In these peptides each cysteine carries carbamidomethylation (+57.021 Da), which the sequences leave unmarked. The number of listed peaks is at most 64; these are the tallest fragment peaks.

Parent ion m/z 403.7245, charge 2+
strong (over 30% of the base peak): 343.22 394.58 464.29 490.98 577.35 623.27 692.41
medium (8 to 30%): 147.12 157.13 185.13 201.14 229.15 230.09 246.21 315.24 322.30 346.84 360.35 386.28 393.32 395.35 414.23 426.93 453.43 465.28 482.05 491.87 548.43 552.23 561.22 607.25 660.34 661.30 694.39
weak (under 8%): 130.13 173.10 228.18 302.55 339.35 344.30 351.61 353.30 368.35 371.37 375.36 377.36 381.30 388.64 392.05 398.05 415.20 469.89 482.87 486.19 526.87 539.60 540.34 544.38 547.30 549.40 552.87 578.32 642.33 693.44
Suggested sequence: GGDIAFVK (confidence 99%)
Modifications: none; Formula: C37H59N9O11; Monoisotopic mass: 805.4334 Da; Error: +1.3 ppm; Observed mass: 805.434 Da; Order not shown by the fragments: none
Explained peaks: 464.29 [y(4)]; 394.58 [precursor-H2O++]; 343.22 [b(4)]; 577.35 [y(5)]; 692.41 [y(6)]; 393.32 [y(3)]; 660.34 [b(7)]; 346.84 [y(6)++]; 230.09 [b(3)]; 465.28 [y(4) isotope]; 661.30 [b(7) isotope]; 147.12 [y(1)]; 414.23 [b(5)]; 561.22 [b(6)]; 246.21 [y(2)]; 229.15 [y(2)-NH3]; 693.44 [y(6) isotope]; 578.32 [y(5) isotope]; 642.33 [b(7)-H2O]; 415.20 [b(5) isotope]; 228.18 [y(2)-H2O]; 130.13 [y(1)-NH3]

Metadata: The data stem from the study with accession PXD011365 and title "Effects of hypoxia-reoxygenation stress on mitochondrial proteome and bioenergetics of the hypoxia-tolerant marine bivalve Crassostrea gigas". In terms of species, the sample is from Magallana gigas. Experimental condition: material: gill mitochondria; extract: phosphoprotein-enriched mitochondrial proteins. The digesting enzyme was trypsin. Fragmentation: CID. Fragments were measured at unit resolution, so match them within 0.5 m/z.